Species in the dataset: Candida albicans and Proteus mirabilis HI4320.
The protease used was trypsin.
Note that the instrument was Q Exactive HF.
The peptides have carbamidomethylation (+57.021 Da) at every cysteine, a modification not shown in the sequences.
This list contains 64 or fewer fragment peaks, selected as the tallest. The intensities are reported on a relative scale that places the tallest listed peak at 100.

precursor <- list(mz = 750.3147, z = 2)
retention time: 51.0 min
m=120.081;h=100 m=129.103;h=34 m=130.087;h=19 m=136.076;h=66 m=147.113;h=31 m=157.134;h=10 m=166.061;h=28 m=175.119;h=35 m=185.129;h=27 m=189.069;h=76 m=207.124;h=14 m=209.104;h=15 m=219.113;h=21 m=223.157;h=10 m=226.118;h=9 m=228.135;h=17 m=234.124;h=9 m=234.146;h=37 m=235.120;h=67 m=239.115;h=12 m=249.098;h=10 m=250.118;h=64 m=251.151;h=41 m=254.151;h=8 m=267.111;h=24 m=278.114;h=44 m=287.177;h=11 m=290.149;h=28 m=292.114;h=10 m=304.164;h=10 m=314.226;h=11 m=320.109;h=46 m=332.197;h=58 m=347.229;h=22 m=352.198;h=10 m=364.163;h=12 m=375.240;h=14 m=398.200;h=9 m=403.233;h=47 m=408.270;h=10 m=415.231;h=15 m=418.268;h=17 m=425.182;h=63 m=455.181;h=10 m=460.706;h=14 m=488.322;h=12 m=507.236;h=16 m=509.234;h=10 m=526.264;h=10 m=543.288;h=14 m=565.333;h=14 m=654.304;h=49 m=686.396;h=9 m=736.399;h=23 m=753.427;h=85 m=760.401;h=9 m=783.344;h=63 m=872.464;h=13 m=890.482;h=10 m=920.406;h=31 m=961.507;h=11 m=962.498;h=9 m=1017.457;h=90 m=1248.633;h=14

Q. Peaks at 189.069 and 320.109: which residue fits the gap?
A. Spacing 131.040 -> methionine (M), residue mass 131.040.

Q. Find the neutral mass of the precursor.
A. Applying (m/z − 1.00728) × 2 yields 1498.615 Da.

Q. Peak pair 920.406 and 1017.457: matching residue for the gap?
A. The match is proline (P): gap 97.051, residue mass 97.053.

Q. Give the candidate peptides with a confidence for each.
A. MGMYPHEFSGGMR
Probability correct: 99%

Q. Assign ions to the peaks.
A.
120.081 F immonium
136.076 Y immonium
175.119 y1
189.069 b2
292.114 a3
320.109 b3
364.163 int. PHE
460.706 y8++
507.236 y5
509.234 y9++
654.304 y6
783.344 y7
920.406 y8
1017.457 y9
Further peaks fit a co-eluting peptide: NYFLAHPLQNGPK (2+, m/z 749.89): y1 147.113, b2 278.114, y4 415.231, b3 425.182, y5 543.288, y7 753.427, y8 890.482